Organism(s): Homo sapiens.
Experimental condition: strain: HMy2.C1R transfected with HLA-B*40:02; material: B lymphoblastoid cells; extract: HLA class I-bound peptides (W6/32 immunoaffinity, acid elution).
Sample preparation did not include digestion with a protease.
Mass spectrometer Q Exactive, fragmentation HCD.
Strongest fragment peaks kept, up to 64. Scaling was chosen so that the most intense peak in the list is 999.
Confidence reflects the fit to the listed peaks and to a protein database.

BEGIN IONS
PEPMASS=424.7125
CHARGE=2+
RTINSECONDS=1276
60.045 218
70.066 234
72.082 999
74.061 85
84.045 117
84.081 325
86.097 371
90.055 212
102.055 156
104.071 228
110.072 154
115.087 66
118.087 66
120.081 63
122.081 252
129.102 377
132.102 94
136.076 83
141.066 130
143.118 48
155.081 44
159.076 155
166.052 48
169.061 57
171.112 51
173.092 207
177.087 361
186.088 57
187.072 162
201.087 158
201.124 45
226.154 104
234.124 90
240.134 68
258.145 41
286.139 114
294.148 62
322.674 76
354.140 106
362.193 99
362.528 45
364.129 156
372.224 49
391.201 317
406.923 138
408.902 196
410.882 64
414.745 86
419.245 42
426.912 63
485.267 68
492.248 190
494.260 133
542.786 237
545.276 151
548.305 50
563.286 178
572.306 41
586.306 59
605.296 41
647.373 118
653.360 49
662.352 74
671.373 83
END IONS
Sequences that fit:
1. ADVATPKM(ox) | 99%
Mods: oxidation on M8
Monoisotopic mass: 847.4110 Da
Mass error: -0.6 ppm
Matched intensity: 38%
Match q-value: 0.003
Organism: Homo sapiens
Residues the ladder does not order: A1-D2
Assignments:
ion	m/z
imm(V)	72.082
imm(K-NH3)	84.081
y3	391.201
imm(P)	70.066
y4	492.248
y5	563.286
b2	187.072
y1-CH4SO	102.055
a2	159.076
y5-H2O	545.276
b3	286.139
imm(T)	74.061
y6-H2O 2+	322.674
y6	662.352
y2	294.148
b2-H2O	169.061
y1	166.052
a3	258.145
Further peaks fit a co-eluting peptide: AEVKGSVSA (2+), giving y1 90.055, y2 177.087, b2 201.087, y6 548.305, b6 572.306, y7 647.373, b7 671.373